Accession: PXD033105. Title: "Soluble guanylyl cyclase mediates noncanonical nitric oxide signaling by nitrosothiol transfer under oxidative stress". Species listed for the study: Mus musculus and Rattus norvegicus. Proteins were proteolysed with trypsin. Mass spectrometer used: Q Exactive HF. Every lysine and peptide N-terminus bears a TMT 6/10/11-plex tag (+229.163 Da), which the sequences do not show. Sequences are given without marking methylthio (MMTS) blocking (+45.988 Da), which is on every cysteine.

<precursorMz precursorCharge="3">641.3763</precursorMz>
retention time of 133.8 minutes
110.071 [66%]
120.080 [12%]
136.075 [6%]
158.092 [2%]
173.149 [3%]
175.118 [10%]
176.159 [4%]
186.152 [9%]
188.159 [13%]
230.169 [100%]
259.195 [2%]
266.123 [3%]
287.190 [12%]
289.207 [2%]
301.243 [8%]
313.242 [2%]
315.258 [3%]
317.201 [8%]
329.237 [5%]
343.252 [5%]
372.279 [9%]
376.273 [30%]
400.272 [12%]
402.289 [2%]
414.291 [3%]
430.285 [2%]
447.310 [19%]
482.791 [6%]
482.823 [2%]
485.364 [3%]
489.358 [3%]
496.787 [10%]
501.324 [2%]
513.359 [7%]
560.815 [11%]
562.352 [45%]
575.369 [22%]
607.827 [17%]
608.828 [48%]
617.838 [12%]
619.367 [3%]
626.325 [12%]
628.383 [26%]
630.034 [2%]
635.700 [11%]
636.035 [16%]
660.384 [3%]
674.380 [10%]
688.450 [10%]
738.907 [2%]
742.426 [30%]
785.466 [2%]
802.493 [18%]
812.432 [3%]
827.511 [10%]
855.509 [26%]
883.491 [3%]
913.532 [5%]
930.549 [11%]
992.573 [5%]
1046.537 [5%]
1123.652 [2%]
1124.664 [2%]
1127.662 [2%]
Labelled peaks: 376.273 [y1] | 447.310 [y2] | 575.369 [y3] | 688.450 [y4] | 802.493 [y5] | 930.549 [y6] | 287.190 [b1] | 400.272 [b2] | 513.359 [b3] | 628.383 [b4] | 742.426 [b5] | 855.509 [b6] | 992.573 [b7] | 496.787 [b7++] | 560.815 [b8++] | 617.838 [b9++] | 674.380 [b10++] | 430.285 [y2-NH3] | 785.466 [y5-NH3] | 913.532 [y6-NH3] | 608.828 [b9-H2O++] | 259.195 [a1] | 372.279 [a2] | 485.364 [a3] | 827.511 [a6] | 635.700 [prec-NH3+++] | 266.123 [internal HQ] | 110.071 [imm H] | 230.169 [cleaved tag] | 636.035 [prec-NH3+++ isotope]
Top candidate: GLLDNLHQNIQAK 99%
Modifications: only the fixed ones; Formula: C79[13C]8H146N22[15N]2O24; Calculated monoisotopic mass: 1921.1151 Da; Bond coverage: 12 of 12; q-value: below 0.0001; Measured neutral mass: 1921.107 Da; Residues whose order the peaks leave open: none